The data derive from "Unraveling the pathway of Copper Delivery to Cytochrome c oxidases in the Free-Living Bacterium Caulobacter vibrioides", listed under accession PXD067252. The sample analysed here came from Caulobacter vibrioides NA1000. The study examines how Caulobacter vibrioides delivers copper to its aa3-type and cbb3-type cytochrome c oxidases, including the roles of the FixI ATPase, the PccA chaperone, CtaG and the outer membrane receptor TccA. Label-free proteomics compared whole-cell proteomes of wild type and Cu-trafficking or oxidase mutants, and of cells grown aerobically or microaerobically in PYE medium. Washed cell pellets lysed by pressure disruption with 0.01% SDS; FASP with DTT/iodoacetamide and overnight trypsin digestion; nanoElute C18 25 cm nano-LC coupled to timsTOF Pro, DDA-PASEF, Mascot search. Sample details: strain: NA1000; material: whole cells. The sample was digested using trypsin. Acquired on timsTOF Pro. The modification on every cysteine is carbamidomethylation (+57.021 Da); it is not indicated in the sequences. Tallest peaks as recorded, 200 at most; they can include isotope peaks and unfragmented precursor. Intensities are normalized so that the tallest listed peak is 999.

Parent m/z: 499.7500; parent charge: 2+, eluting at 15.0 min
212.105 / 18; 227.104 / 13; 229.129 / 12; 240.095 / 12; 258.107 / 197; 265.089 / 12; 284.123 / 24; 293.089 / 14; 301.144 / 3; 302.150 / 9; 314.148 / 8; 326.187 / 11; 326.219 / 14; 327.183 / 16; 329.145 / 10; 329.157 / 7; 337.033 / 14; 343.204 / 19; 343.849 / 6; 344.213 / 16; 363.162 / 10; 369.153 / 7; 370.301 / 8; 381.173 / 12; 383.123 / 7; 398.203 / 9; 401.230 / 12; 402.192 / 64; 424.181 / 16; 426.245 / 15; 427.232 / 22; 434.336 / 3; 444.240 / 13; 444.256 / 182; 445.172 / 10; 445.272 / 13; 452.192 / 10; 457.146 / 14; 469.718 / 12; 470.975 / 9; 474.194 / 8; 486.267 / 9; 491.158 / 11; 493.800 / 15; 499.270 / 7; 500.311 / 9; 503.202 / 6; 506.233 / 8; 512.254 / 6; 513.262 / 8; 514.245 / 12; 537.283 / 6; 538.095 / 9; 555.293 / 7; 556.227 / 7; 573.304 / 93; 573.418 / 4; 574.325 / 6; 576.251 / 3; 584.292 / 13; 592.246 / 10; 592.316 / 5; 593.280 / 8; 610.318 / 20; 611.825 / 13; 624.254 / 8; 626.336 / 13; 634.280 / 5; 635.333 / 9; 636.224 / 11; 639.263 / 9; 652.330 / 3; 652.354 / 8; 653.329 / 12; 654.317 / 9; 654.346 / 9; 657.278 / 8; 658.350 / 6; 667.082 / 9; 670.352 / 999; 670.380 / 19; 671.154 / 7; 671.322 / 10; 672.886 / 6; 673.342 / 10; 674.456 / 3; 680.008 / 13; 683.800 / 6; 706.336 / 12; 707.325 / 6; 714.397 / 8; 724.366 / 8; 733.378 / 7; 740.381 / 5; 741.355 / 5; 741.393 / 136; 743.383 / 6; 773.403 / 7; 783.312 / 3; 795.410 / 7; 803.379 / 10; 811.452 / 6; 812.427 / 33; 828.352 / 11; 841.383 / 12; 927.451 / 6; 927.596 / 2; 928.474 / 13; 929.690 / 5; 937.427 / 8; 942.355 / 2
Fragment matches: 343.20 y3 +PAR, 444.26 y4 +T, 573.30 y5 +E, 670.35 y6 +P, 741.39 y7 +A, 812.43 y8 +A, 927.45 y9 +D, 258.11 b3 +ADA, 329.15 b4 +A, 229.13 y2-NH3, 326.19 y3-NH3, 426.25 y4-H2O, 427.23 y4-NH3, 555.29 y5-H2O, 652.33 y6-H2O, 653.33 y6-NH3, 724.37 y7-NH3, 795.41 y8-NH3, 398.20 y8-NH3^2+, 240.10 b3-H2O, 227.10 PE internal
Candidate: ADAAPETPAR
Chance of being right: 99%
Molecular formula: C41H67N13O16; Mass error: +2.6 ppm; Intensity explained: 67%; Cleavages seen: 7 of 9; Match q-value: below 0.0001; Precursor neutral mass: 997.485 Da; Order not shown by the fragments: P8-R10